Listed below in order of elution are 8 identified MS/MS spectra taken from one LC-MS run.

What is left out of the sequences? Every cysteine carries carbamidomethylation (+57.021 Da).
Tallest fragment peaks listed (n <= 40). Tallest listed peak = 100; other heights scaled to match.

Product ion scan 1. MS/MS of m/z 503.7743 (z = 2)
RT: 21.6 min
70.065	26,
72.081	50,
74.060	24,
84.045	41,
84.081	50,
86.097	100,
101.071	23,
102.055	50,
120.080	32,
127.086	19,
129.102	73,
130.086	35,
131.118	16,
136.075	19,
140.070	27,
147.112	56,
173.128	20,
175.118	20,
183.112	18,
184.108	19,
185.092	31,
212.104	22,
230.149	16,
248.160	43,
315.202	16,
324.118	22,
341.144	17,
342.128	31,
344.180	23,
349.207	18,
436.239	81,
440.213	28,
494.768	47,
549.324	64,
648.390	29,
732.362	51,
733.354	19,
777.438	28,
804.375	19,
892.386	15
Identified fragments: imm(V) (72.08), imm(T) (74.06), imm(E-H2O) (84.05), imm(K-NH3) (84.08), imm(L/I) (86.10), a(1) (101.07), imm(E) (102.06), y(1)-H2O (129.10), y(1)-NH3 (130.09), y(1) (147.11), b(2)-H2O (212.10), y(2)-H2O (230.15), y(2) (248.16), b(3)-H2O (341.14), b(3)-NH3 (342.13), y(3) (349.21), y(4) (436.24), b(4)-H2O (440.21), prec-H2O++ (494.77), y(5) (549.32), y(6) (648.39), y(7) (777.44)
Interpretation: QTEVISTTK
Probability correct: 99%
PTMs: none
Chemical formula: C42H75N11O17
Calculated monoisotopic mass: 1005.5342 Da
Precursor error: -0.2 ppm

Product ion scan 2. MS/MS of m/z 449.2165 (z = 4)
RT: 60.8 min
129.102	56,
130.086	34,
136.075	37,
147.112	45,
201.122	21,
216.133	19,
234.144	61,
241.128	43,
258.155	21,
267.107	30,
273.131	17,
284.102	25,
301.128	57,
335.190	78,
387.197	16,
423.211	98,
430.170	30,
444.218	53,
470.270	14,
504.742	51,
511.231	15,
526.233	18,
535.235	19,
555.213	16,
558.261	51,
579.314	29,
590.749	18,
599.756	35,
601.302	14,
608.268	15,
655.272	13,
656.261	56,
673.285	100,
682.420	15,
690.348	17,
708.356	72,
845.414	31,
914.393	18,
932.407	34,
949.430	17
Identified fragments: y(1)-H2O (129.10), y(1)-NH3 (130.09), imm(Y) (136.08), y(1) (147.11), y(2)-H2O (216.13), y(2) (234.14), b(2)-NH3 (241.13), b(2) (258.16), internal HE (267.11), internal YH-CO (273.13), internal YH (301.13), y(3) (335.19), b(3) (387.20), y(7)++ (423.21), internal YHE (430.17), b(4) (444.22), y(8)++ (504.74), internal HEMI (511.23), b(9)-NH3++ (535.24), b(5) (558.26), y(5) (579.31), b(10)-NH3++ (599.76), b(10)++ (608.27), b(6)-H2O (655.27), b(6)-NH3 (656.26), b(6) (673.29), y(6)-H2O (690.35), y(6) (708.36), y(7) (845.41), b(8)-NH3 (932.41), b(8) (949.43)
Interpretation: TREGNDLYHEMITSK
Probability correct: 99%
PTMs: none
Chemical formula: C75H120N22O27S
Calculated monoisotopic mass: 1792.8414 Da
Precursor error: -2.5 ppm

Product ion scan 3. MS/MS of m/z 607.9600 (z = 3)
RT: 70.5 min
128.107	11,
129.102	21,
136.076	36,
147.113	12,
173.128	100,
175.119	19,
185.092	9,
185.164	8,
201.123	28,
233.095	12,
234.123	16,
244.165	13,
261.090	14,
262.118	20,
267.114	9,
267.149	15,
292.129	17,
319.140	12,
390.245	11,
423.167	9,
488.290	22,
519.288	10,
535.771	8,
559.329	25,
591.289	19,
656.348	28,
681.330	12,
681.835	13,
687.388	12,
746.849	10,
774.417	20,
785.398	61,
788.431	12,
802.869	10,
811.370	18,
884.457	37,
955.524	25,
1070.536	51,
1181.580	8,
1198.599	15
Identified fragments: imm(Y) (136.08), a(2) (173.13), y(1) (175.12), b(2) (201.12), internal EM-CO (233.10), internal EM (261.09), internal YQ (292.13), y(3) (390.25), internal MYQ (423.17), y(4) (519.29), y(8)++ (535.77), y(9)-NH3++ (591.29), y(5) (656.35), y(10)++ (681.33), y(10)++ isotope (681.84), y(11)++ (746.85), y(12)++ (811.37), y(7) (884.46), y(8) (1070.54), y(9) (1198.60)
Interpretation: TVEMYQWVEHESKR
Probability correct: 99%
PTMs: none
Chemical formula: C80H120N22O25S
Calculated monoisotopic mass: 1820.8516 Da
Precursor error: +3.6 ppm

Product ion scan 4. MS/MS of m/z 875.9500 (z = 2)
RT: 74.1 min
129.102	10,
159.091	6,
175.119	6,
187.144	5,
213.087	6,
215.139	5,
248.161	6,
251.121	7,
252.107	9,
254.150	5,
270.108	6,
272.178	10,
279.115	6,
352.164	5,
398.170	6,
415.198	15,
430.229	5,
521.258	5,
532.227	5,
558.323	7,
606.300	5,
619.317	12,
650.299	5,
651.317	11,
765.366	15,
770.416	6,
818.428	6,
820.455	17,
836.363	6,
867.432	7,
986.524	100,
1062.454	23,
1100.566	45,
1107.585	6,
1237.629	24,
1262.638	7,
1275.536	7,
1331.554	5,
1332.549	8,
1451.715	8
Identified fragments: imm(W) (159.09), y(1) (175.12), internal HN (252.11), a(2) (272.18), internal DVH (352.16), b(3) (415.20), y(11)++ (619.32), b(5) (651.32), b(6) (765.37), y(7) (818.43), prec-NH3++ (867.43), y(9) (986.52), y(10) (1100.57), y(11) (1237.63), y(13) (1451.72)
Interpretation: WIDVHNPATNEVVTR
Probability correct: 99%
PTMs: none
Chemical formula: C77H119N23O24
Calculated monoisotopic mass: 1749.8798 Da
Precursor error: +3.2 ppm

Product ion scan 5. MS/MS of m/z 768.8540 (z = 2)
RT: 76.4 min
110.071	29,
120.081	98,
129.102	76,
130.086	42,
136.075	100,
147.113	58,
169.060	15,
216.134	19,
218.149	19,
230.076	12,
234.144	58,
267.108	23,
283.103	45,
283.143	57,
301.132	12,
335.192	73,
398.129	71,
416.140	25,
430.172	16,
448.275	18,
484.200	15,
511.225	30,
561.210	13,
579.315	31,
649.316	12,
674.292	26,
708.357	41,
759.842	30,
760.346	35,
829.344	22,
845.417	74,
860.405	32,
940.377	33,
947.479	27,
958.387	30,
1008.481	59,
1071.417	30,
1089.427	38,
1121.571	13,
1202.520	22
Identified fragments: imm(H) (110.07), y(1)-H2O (129.10), y(1)-NH3 (130.09), imm(Y) (136.08), y(1) (147.11), b(2)-H2O (169.06), y(2)-H2O (216.13), internal ND (230.08), y(2) (234.14), internal HE (267.11), b(3)-H2O (283.10), internal YH (301.13), y(3) (335.19), b(4)-H2O (398.13), b(4) (416.14), internal YHE (430.17), y(4) (448.28), internal YHEM (561.21), y(5) (579.32), y(6) (708.36), prec-H2O++ (759.84), prec-NH3++ (760.35), b(7) (829.34), y(7) (845.42), b(8)-H2O (940.38), b(8) (958.39), y(8) (1008.48), b(9)-H2O (1071.42), b(9) (1089.43), y(9) (1121.57), b(10) (1202.52)
Interpretation: EGNDLYHEMITSK
Probability correct: 99%
PTMs: none
Chemical formula: C65H101N17O24S
Calculated monoisotopic mass: 1535.6926 Da
Precursor error: +0.5 ppm

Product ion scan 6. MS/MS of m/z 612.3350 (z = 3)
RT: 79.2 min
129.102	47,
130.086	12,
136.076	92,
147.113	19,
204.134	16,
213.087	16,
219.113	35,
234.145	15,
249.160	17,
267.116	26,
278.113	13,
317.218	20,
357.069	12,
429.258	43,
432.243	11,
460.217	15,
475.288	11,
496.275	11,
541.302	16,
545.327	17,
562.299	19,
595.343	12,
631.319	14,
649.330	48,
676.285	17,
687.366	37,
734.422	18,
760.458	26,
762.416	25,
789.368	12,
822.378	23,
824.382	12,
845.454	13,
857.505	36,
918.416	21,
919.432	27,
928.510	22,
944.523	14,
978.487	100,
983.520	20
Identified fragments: y(1)-H2O (129.10), y(1)-NH3 (130.09), imm(Y) (136.08), y(1) (147.11), y(2) (204.13), internal DP (213.09), y(3) (317.22), y(8)++ (429.26), y(4) (432.24), y(5) (545.33), b(4) (562.30), b(5)-H2O (631.32), b(5) (649.33), a(6) (734.42), y(7) (760.46), b(6) (762.42), b(7)-H2O (845.45), y(8) (857.51), b(8) (978.49)
Interpretation: IRYESLTDPSKLDLGK
Probability correct: 99%
PTMs: none
Chemical formula: C81H135N21O27
Calculated monoisotopic mass: 1833.9836 Da
Precursor error: -0.2 ppm

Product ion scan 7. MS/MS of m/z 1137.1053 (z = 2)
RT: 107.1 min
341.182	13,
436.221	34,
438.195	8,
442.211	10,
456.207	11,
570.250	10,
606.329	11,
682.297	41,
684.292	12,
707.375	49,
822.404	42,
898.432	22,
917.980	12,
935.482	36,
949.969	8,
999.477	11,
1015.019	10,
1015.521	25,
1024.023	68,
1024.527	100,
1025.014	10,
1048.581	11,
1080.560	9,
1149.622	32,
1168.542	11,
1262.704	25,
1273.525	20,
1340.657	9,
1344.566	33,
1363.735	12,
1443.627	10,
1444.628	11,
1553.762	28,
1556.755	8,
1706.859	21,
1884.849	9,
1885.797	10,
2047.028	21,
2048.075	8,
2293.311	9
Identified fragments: internal PDK (341.18), y(4) (436.22), internal PDKD (456.21), internal PDKDN (570.25), y(6) (606.33), internal PDKDNN (684.29), y(7) (707.38), y(8) (822.40), y(17)++ (917.98), y(9) (935.48), y(19)-H2O++ (1015.02), y(19)-NH3++ (1015.52), y(19)++ (1024.02), y(19)++ isotope (1024.53), y(10) (1048.58), y(20)++ (1080.56), y(11) (1149.62), y(12) (1262.70), y(13) (1363.74), y(16) (1706.86), y(19) (2047.03)
Interpretation: IIPDKDNNTLTIIDTGIGMTK
Probability correct: 99%
PTMs: none
Chemical formula: C98H169N25O34S
Calculated monoisotopic mass: 2272.1984 Da
Precursor error: -1.1 ppm

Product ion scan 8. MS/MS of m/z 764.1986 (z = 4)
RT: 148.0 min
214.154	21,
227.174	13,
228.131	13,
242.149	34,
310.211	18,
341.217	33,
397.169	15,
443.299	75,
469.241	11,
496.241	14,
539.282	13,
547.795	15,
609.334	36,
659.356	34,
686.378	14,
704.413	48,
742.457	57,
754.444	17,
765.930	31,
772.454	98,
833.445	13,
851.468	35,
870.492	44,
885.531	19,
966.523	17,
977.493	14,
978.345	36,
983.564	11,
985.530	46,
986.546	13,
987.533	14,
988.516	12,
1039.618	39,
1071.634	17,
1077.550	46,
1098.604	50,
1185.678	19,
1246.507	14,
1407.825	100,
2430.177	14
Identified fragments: a(2) (214.15), internal LL (227.17), b(2) (242.15), internal IVP (310.21), internal IQV (341.22), b(4)-NH3 (397.17), y(4) (443.30), internal KNPE (469.24), b(5)-NH3 (496.24), b(10)-NH3++ (539.28), b(10)++ (547.80), b(6)-NH3 (609.33), b(12)-H2O++ (659.36), y(6) (686.38), y(13)++ (704.41), b(7) (754.44), b(14)-NH3++ (765.93), b(8)-NH3 (851.47), y(8) (870.49), y(9) (985.53), b(10)-NH3 (1077.55), y(10) (1098.60), y(13) (1407.83)
Interpretation: QIGDVIKNPEIQVIVPVLLDALQDPAKK
Probability correct: 90%
PTMs: none
Chemical formula: C139H237N35O41
Calculated monoisotopic mass: 3052.7536 Da
Precursor error: +3.8 ppm

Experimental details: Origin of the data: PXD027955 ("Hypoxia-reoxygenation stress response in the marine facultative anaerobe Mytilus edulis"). In terms of species, the sample is from Mytilus edulis. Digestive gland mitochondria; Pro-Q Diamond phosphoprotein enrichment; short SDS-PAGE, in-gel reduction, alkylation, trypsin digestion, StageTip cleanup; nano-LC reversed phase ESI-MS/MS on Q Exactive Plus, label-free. The sample: material: digestive gland mitochondria; extract: phosphoprotein enrichment; treatment: hypoxia-reoxygenation (10 min anoxia, 15 min reoxygenation). Digestion protease: trypsin.